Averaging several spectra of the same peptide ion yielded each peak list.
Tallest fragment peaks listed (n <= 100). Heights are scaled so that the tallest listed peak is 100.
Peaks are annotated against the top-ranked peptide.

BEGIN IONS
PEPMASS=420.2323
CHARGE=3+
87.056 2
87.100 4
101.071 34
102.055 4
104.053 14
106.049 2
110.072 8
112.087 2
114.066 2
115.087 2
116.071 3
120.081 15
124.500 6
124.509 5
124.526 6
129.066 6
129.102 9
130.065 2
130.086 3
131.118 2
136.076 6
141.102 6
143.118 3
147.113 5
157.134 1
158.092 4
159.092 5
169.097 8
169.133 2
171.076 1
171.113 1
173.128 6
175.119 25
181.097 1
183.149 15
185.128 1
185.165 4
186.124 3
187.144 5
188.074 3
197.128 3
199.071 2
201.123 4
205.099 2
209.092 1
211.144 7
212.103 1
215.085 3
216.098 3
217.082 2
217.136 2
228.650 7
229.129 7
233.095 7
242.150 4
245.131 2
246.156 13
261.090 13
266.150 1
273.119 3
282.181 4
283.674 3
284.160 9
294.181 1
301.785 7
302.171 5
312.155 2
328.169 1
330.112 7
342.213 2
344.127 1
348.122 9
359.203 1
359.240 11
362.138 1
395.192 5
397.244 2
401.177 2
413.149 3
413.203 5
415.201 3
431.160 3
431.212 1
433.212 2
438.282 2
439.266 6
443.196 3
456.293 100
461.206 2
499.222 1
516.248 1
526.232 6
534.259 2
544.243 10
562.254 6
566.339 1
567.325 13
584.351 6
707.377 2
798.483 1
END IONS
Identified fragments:
- y1, 175.119
- y2, 246.156
- y3, 359.240
- y4, 456.293
- y4(2+), 228.650
- y5, 584.351
- y7, 798.483
- b2, 261.090
- b3, 348.122
- b4, 461.206
- b5, 562.254
- y1-NH3, 158.092
- y2-NH3, 229.129
- y3-NH3, 342.213
- y4-H2O, 438.282
- y4-NH3, 439.266
- y5-NH3, 567.325
- b3-H2O, 330.112
- b4-H2O, 443.196
- b5-H2O, 544.243
- a2, 233.095
- a4, 433.212
- a5, 534.259
- internal IA-CO, 157.134
- internal SL-CO, 173.128
- internal PI-CO, 183.149
- internal IA, 185.128
- internal ES-H2O, 199.071
- internal SL, 201.123
- internal PI, 211.144
- internal ES, 217.082
- internal LQ, 242.150
- internal PIA, 282.181
- internal SLT-H2O, 284.160
- internal SLT, 302.171
- internal ESLT, 431.212
- Imm-Q, 101.071
- Imm-E, 102.055
- Imm-M, 104.053
- Imm-R-NH3, 112.087
Rank 1: MESLTLQPIAR
Estimated confidence: secure
Could also be: none
Monoisotopic mass: 1257.6751 Da; Source protein: 3-phosphoshikimate 1-carboxyvinyltransferase (aroA, P0A6D3)

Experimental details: The sample was sourced from Escherichia coli. Fragmentation was done with HCD.